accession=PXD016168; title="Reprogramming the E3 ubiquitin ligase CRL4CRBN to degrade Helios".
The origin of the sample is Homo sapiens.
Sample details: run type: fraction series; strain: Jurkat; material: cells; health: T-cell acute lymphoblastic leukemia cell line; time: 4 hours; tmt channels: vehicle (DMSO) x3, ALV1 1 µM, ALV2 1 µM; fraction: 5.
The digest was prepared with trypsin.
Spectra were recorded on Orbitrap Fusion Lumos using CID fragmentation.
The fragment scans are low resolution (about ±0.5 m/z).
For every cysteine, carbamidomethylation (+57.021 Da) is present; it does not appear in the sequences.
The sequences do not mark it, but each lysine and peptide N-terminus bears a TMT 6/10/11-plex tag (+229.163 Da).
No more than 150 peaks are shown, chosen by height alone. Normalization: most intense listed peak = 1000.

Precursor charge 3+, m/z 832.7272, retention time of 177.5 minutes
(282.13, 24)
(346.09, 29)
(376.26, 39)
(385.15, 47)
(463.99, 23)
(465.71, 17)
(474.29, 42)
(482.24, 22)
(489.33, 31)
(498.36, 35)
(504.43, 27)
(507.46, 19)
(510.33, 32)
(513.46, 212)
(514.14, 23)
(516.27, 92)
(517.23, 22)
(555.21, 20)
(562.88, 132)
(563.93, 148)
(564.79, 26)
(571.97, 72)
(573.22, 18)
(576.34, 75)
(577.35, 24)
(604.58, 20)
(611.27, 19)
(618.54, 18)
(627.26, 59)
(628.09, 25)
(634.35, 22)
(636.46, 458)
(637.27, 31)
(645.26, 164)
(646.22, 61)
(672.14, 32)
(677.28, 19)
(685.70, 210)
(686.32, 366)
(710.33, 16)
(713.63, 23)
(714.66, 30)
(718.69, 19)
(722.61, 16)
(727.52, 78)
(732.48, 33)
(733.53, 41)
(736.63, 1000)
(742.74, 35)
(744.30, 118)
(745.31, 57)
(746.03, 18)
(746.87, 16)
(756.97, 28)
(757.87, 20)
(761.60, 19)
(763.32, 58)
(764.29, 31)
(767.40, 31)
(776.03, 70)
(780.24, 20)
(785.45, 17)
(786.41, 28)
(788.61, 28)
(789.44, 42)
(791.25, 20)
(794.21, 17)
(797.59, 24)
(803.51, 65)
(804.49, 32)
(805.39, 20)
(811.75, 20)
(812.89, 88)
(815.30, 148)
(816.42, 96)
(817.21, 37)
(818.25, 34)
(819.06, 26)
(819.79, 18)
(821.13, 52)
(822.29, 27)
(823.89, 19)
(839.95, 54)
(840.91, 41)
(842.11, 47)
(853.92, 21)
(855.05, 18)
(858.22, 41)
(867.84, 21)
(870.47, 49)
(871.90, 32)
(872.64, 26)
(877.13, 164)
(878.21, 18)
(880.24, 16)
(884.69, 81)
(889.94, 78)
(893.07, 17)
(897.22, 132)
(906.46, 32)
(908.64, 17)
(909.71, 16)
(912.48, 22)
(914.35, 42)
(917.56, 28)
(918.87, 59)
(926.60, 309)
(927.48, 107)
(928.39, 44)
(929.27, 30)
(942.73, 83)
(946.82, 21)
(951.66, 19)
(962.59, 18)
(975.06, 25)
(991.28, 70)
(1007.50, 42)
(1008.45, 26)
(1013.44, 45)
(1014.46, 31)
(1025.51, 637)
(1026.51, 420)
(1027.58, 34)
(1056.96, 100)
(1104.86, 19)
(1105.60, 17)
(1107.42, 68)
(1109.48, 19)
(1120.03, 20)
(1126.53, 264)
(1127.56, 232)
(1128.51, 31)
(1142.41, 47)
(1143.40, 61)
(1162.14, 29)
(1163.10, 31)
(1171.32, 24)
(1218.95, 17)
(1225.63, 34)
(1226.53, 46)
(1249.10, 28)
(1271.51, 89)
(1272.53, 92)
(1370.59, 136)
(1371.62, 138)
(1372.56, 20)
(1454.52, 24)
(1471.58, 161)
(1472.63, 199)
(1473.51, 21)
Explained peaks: 385.15 = y3, 516.27 = y4, 645.26 = y5, 744.30 = y6, 815.30 = y7, 1025.51 = y9, 513.46 = y9(2+), 1126.53 = y10, 563.93 = y10(2+), 1225.63 = y11, 474.29 = b2, 634.35 = b3, 763.32 = b4, 1013.44 = b6, 1142.41 = b7, 1271.51 = b8, 636.46 = b8(2+), 1370.59 = b9, 685.70 = b9(2+), 1471.58 = b10, 736.63 = b10(2+), 877.13 = b13(2+), 926.60 = b14(2+), 1056.96 = b16(2+), 627.26 = y5-18, 517.23 = y4 iso1, 628.09 = y5-18 iso1, 646.22 = y5 iso1, 764.29 = b4 iso1, 816.42 = y7 iso1, 1014.46 = b6 iso1, 1026.51 = y9 iso1, 1127.56 = y10 iso1, 1371.62 = b9 iso1
Suggested sequence: MICEYSEEVTPIAVEMTQH
Certainty: 0.99
Other possibilities: -
Modifications: only the fixed ones; Calculated monoisotopic mass: 2495.1585 Da; Intensity explained: 56%; Cleavages seen: 13 of 18; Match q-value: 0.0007; From protein: Importin-7 (IPO7, O95373); Location: 565-583; Species: Homo sapiens; Residues the ladder does not order: M1-I2, Y5-S6, P11-I12, T17-H19